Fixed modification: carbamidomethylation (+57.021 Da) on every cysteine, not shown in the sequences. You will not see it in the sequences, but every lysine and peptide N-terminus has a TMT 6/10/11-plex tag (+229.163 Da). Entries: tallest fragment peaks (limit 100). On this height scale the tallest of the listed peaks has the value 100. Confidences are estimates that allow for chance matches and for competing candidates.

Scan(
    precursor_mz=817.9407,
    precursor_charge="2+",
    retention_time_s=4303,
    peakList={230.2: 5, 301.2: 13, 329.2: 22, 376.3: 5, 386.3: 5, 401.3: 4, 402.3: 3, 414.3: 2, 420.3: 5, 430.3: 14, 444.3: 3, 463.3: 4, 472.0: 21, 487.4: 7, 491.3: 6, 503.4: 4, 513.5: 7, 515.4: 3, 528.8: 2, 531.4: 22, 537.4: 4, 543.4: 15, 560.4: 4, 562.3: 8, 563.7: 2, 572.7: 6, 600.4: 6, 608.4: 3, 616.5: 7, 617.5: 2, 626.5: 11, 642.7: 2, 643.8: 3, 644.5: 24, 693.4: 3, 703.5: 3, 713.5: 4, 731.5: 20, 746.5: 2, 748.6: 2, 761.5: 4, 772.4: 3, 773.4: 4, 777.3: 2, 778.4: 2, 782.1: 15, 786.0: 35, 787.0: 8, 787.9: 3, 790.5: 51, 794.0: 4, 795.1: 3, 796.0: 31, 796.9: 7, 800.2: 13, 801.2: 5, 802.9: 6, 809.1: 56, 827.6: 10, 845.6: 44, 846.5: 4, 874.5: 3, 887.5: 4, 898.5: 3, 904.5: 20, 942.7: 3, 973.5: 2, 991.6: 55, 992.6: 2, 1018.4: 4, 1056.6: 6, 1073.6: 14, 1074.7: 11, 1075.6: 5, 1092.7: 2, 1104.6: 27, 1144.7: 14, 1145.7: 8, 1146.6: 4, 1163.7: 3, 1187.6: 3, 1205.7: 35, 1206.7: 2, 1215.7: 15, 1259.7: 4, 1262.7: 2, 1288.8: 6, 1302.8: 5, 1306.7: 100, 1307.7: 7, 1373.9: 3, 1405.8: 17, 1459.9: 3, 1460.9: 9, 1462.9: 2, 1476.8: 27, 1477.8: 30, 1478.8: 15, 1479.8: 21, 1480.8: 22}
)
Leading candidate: VTTLSNPMAASASR (prob. 99%)
Elemental formula: C65[13C]4H120N19[15N]O23S; Matched intensity: 62%; Bonds covered: 13 of 13; Precursor neutral mass: 1633.867 Da; Order taken from the database: none
Peak identities: 420.3 y4 | 491.3 y5 | 562.3 y6 | 693.4 y7 | 790.5 y8 | 904.5 y9 | 991.6 y10 | 1104.6 y11 | 1205.7 y12 | 1306.7 y13 | 329.2 b1 | 430.3 b2 | 531.4 b3 | 644.5 b4 | 731.5 b5 | 845.6 b6 | 942.7 b7 | 1073.6 b8 | 1144.7 b9 | 1215.7 b10 | 1302.8 b11 | 1373.9 b12 | 1460.9 b13 | 772.4 y8-H2O | 773.4 y8-NH3 | 887.5 y9-NH3 | 973.5 y10-H2O | 1187.6 y12-H2O | 513.5 b3-H2O | 626.5 b4-H2O | 713.5 b5-H2O | 827.6 b6-H2O | 1056.6 b8-NH3 | 301.2 a1 | 503.4 a3 | 616.5 a4 | 703.5 a5 | 809.1 precursor-H2O 2+ | 846.5 b6 M+1 | 992.6 y10 M+1 | 1074.7 b8 M+1 | 1145.7 b9 M+1 | 1206.7 y12 M+1 | 1307.7 y13 M+1

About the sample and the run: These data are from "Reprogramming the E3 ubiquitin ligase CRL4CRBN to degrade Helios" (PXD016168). Species of origin: Homo sapiens. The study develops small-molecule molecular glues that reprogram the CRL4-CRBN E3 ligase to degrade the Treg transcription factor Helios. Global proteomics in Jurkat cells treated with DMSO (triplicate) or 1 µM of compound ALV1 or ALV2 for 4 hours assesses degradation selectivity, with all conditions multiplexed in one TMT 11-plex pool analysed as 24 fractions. Sample conditions: run type: fraction series; strain: Jurkat; material: cells; health: T-cell acute lymphoblastic leukemia cell line; time: 4 hours; tmt channels: vehicle (DMSO) x3, ALV1 1 µM, ALV2 1 µM; fraction: 22. Protein digestion was performed with trypsin. The spectra come from Orbitrap Fusion Lumos, and fragmentation was by CID. Fragment m/z values are accurate only to about 0.5.